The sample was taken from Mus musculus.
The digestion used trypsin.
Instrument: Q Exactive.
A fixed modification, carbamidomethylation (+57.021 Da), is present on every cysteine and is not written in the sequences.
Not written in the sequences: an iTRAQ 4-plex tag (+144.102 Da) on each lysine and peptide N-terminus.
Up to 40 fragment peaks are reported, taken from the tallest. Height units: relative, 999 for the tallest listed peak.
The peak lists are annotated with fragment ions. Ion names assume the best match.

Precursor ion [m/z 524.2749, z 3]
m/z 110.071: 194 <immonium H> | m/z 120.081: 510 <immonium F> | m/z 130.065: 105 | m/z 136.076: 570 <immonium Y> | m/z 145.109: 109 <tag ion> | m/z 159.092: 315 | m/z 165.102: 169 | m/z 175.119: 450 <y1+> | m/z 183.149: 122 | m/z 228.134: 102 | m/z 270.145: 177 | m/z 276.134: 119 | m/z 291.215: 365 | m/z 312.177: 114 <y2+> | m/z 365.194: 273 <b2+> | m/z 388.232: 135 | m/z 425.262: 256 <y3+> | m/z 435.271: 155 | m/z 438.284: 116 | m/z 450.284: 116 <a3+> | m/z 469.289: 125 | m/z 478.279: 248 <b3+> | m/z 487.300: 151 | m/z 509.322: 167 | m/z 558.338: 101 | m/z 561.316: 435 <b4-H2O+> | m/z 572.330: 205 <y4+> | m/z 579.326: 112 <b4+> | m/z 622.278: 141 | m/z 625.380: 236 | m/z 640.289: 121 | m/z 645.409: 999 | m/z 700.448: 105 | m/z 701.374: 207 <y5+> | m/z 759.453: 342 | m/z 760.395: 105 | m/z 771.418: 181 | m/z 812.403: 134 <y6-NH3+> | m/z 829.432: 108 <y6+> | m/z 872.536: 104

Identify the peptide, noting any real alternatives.
GYITYQEFLHR
Confidence: 0.99

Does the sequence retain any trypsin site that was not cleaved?
Missed cleavages: none.

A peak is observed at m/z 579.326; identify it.
m/z 579.326: b4+, the first 4 residues (GYIT), charge 1+.

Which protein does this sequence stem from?
EF-hand calcium-binding domain-containing protein 6 (Efcab6, Q6P1E8), residues 923 to 933.

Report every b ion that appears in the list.
b2, b3 and b4.